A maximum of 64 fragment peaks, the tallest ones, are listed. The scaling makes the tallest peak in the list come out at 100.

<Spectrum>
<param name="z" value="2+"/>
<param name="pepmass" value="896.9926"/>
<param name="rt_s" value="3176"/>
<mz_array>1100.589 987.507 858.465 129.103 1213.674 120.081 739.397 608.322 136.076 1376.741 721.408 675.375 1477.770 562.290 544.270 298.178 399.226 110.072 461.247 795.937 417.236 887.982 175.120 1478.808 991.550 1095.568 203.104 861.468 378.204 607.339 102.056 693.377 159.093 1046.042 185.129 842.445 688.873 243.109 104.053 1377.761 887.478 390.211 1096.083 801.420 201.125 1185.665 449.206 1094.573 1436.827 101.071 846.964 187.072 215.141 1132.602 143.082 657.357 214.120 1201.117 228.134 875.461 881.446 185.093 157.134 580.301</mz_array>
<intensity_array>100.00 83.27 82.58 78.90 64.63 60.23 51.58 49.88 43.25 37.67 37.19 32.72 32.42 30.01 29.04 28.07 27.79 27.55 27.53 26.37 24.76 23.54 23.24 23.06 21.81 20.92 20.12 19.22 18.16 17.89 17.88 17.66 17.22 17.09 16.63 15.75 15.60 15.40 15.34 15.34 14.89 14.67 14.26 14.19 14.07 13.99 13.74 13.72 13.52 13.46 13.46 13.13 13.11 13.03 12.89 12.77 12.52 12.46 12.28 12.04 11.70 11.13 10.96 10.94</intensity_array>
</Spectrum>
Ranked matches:
#1 TTITYLLEHLFASAGR | 99%
Formula: C82H129N21O24
Monoisotopic mass: 1791.9519 Da
Intensity explained: 66%
Protein's organism: Nitratidesulfovibrio vulgaris
Measured neutral mass: 1791.971 Da
Ion assignments:
- 175.120: y1
- 390.211: y4
- 461.247: y5
- 608.322: y6
- 721.408: y7
- 858.465: y8
- 987.507: y9
- 1100.589: y10
- 1213.674: y11
- 607.339: y11^2
- 1376.741: y12
- 688.873: y12^2
- 1477.770: y13
- 739.397: y13^2
- 795.937: y14^2
- 203.104: b2
- 417.236: b4
- 580.301: b5
- 693.377: b6
- 1185.665: b10
- 185.093: b2-18
- 298.178: b3-18
- 399.226: b4-18
- 562.290: b5-18
- 675.375: b6-18
- 887.982: p-18^2
- 215.141: internal-TI
- 378.204: internal-ITY
- 102.056: immonium E
- 110.072: immonium H
- 120.081: immonium F
- 136.076: immonium Y

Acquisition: Organisms in this study: Nitratidesulfovibrio vulgaris str. Hildenborough and Methanococcus maripaludis S2. Sample conditions: material: whole cells; medium: CCMA medium, anaerobic, 37 °C; time: stationary phase. Protease for the digest: trypsin. Which instrument and fragmentation? Orbitrap Exploris 480 and HCD.